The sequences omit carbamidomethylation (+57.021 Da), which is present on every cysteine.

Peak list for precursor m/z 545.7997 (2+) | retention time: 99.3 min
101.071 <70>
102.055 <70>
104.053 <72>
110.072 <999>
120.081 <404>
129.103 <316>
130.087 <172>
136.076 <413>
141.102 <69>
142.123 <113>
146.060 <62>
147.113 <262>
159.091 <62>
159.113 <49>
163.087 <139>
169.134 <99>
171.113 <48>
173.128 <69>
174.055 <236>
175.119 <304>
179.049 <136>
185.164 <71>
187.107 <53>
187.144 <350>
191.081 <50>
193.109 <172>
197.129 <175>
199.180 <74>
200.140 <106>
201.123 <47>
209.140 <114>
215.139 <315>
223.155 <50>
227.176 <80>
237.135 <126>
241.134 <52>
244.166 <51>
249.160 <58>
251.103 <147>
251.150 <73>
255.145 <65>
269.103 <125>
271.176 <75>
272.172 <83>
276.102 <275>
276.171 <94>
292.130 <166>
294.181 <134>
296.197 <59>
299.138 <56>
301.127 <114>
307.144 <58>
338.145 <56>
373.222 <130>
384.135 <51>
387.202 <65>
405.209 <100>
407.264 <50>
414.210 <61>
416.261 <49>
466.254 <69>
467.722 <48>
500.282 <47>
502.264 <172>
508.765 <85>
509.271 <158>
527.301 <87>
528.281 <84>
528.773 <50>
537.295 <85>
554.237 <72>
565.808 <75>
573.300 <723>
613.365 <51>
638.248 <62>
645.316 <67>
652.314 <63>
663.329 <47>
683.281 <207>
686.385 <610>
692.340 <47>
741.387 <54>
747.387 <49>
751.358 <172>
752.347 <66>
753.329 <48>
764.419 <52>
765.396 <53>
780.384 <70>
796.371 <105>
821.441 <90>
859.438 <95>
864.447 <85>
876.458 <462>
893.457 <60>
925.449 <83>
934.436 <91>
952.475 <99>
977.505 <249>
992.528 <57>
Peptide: ITW(kyn)LAETPR (0.90)
Monoisotopic mass: 1089.5819 Da
Intensity explained: 31%
Backbone bonds with an ion: 8 of 8
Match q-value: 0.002
Neutral mass: 1089.585 Da
Peaks accounted for: 102.055 imm E; 159.091 imm W; 175.119 y1; 187.144 a2; 197.129 b2-H2O; 215.139 b2; 255.145 y2-NH3; 272.172 y2; 373.222 y3; 387.202 b3-H2O; 405.209 b3; 502.264 y4; 573.300 y5; 686.385 y6; 859.438 y7-NH3; 876.458 y7; 977.505 y8

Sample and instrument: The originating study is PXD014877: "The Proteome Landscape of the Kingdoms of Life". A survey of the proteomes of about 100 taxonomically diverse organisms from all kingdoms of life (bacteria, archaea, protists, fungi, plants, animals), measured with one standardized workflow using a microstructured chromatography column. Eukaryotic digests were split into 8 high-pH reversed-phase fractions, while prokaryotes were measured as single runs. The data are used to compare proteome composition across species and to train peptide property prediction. Sample details: organism: Gallus gallus; fraction: high-pH fraction 7. The protease here was trypsin. Spectra were recorded on Q Exactive using HCD fragmentation.